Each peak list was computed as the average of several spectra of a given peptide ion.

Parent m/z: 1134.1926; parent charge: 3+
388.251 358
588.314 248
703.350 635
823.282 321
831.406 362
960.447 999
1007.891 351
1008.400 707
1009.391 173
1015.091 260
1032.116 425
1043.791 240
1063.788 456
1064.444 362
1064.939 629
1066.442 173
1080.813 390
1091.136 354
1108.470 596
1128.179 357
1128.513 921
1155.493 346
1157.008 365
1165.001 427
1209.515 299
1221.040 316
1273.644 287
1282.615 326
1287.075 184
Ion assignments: 388.251: y3, 703.350: y6, 831.406: y7, 960.447: y8, 1273.644: y11, 1209.515: b10, 1007.891: b17 2+, 1064.444: b18 2+, 1221.040: b21 2+, 823.282: b7-NH3, 1155.493: b20-H2O 2+, 1128.179: precursor-H2O 3+, 1008.400: b17 2+ 13C, 1064.939: b18 2+ 13C, 1128.513: precursor-H2O 3+ 13C
Putative peptide: QHC[Carbamidomethyl]DVEALQQQSC[Carbamidomethyl]ETEALSILEQDEALQK
Confidence: fairly confident, 90%
Molecular formula: C139H226N40O55S2
Backbone bonds with an ion: 7 of 28

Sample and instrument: Sample source (organism): Zea mays. The spectra were recorded with CID fragmentation.